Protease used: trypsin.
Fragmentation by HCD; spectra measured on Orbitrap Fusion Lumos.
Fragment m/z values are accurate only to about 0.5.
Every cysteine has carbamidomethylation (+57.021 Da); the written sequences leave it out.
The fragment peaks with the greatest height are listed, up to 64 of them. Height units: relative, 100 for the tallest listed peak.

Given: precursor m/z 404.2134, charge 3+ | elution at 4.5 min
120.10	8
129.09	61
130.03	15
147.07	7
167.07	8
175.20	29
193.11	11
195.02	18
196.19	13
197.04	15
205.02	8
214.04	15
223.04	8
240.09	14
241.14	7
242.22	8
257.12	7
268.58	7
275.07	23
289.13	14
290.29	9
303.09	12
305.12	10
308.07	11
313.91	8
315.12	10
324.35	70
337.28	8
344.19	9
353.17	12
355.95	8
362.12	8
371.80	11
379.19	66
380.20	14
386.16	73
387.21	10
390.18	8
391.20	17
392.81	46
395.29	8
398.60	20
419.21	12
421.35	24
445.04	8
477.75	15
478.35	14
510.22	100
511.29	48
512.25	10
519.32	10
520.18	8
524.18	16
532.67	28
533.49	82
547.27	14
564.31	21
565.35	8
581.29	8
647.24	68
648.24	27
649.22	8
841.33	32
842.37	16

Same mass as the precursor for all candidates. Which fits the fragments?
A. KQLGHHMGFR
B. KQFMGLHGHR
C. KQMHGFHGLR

Candidate A.

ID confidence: 99%
Identified fragments: 510.22 y4; 324.35 y5^2; 647.24 y5; 379.19 y3; 129.09 b2^2; 392.81 y6^2; 841.33 y7; 175.20 y1; 648.24 y5 13C; 421.35 y7^2; 564.31 b5; 842.37 y7 13C; 477.75 y8^2; 214.04 b4^2; 240.09 b2-NH3; 380.20 y3 13C; 353.17 b3-NH3; 305.12 y2-NH3; 120.10 imm. F; 362.12 y3-NH3; 565.35 b5 13C; 257.12 b2